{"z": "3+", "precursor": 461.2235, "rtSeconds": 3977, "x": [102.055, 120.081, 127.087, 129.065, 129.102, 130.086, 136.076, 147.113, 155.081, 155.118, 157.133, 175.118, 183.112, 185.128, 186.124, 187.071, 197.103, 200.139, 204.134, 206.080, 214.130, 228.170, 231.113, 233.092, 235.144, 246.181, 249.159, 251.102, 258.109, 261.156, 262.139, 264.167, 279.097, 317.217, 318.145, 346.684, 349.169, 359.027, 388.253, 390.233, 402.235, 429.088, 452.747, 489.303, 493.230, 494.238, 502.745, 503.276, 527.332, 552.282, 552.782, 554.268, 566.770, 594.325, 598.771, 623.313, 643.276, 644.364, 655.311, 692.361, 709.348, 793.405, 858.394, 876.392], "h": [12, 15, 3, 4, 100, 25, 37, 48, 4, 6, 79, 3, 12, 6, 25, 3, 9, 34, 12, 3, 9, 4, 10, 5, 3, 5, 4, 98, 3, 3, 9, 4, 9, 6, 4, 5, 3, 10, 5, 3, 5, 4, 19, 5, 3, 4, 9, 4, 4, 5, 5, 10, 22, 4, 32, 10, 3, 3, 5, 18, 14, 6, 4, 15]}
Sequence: DYVKDEEDAAVK, probability 0.90
Elemental formula: C59H92N14O24 | Calculated monoisotopic mass: 1380.6409 Da | Precursor error: +5.6 ppm | Backbone bonds with an ion: 8 of 11 | Order not shown by the fragments: D1-Y2, D5-E7
Ions assigned: 102.055 [immonium E]; 129.102 [y1-H2O]; 130.086 [y1-NH3]; 136.076 [immonium Y]; 147.113 [y1]; 228.170 [y2-H2O]; 246.181 [y2]; 251.102 [a2]; 258.109 [internal DAA]; 279.097 [b2]; 317.217 [y3]; 388.253 [y4]; 494.238 [y9-NH3^2]; 502.745 [y9^2]; 503.276 [y5]; 552.282 [y10^2]; 552.782 [y10^2 isotope]; 876.392 [y8]

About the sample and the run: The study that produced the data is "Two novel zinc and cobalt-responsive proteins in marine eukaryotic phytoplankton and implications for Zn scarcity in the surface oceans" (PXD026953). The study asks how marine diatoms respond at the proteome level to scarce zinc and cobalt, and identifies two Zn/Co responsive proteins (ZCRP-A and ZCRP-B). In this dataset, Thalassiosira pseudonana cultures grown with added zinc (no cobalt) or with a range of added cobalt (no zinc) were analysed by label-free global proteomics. Experimental condition: organism: Thalassiosira pseudonana; strain: CCMP1335; material: whole cells; treatment: zinc added (no cobalt); time: log phase; medium: EDTA-buffered trace metal seawater medium. Digested with trypsin. Spectra were acquired on Q Exactive.